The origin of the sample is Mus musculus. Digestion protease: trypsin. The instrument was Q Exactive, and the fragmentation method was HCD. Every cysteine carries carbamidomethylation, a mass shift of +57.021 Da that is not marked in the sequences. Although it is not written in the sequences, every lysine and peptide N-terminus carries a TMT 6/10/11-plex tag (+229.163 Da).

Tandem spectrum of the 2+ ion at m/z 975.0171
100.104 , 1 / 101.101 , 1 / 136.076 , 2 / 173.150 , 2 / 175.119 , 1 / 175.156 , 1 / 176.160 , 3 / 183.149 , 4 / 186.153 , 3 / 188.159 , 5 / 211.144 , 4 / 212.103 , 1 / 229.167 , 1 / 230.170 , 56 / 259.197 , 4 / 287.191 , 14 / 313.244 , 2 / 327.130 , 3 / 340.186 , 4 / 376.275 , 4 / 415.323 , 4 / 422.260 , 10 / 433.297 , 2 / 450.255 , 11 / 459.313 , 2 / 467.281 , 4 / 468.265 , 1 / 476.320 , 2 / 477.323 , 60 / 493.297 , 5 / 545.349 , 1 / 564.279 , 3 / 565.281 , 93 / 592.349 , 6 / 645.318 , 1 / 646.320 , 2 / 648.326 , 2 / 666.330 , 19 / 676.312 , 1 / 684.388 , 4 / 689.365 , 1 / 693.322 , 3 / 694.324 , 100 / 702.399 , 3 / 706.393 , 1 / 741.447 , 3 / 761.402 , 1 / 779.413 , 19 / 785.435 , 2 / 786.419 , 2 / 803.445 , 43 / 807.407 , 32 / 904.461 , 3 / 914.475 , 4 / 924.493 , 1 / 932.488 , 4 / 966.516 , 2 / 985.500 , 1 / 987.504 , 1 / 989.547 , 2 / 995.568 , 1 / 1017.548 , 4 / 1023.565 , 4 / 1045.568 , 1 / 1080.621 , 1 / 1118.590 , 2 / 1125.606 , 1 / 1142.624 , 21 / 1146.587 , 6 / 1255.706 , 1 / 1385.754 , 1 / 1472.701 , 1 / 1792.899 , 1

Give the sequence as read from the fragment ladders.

From precursor m/z 975.0171 and charge 2+, the neutral mass comes to 1948.020 Da.

The y series is read from the C-terminus and starts from water plus a proton (19.018):
y2 477.323: +458.305 = possibly K(+229.16) + T
y3 592.349: +115.026 = D
y4 706.393: +114.044 = N
y5 803.445: +97.052 = P
y6 932.488: +129.043 = E
y7 1045.568: +113.080 = L/I
y8 1142.624: +97.056 = P
y9 1255.706: +113.082 = L/I
From the end of the y ladder to the whole peptide (MH+): 693.32 = a gap of unknown composition

b ladder as read from the N-terminus, with a proton (1.007) as the base:
b1 287.191: +286.184 = G with the terminal +229.16
b2 450.255: +163.064 = Y
b3 565.281: +115.026 = D
b4 694.324: +129.043 = E
b5 807.407: +113.083 = L/I
b6 904.461: +97.054 = P
b7 1017.548: +113.087 = L/I
b8 1146.587: +129.039 = E
b ion 1472.701: +326.114 = a gap consistent with Y + Y
Remainder from the last b ion to MH+ minus water: 458.32 = possibly K(+229.16) + T

From these steps alone: GYDELPLEPND(458.305 Da). Leu and Ile weigh the same, so both are written L.

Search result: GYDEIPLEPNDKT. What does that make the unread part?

K[TMT6plex]T accounts for the 458.305 gap (calc. 458.306).
The whole peptide comes to 1948.020 Da, against 1948.020 measured.

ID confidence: 99%
Marked peaks:
  136.076 Imm-Y
  183.149 internal IP-CO
  211.144 internal IP
  212.103 internal PN
  230.170 cleaved tag
  259.197 a1
  287.191 b1
  327.130 internal PND
  340.186 internal EIP
  422.260 a2
  450.255 b2
  459.313 y2-H2O
  477.323 y2
  565.281 b3
  592.349 y3
  666.330 a4
  676.312 b4-H2O
  684.388 internal PNDK
  689.365 y4-NH3
  694.324 b4
  706.393 y4
  779.413 a5
  785.435 y5-H2O
  786.419 y5-NH3
  803.445 y5
  807.407 b5
  904.461 b6
  914.475 y6-H2O
  932.488 y6
  989.547 a7
  1017.548 b7
  1045.568 y7
  1118.590 a8
  1125.606 y8-NH3
  1142.624 y8
  1146.587 b8
  1255.706 y9
  1472.701 b11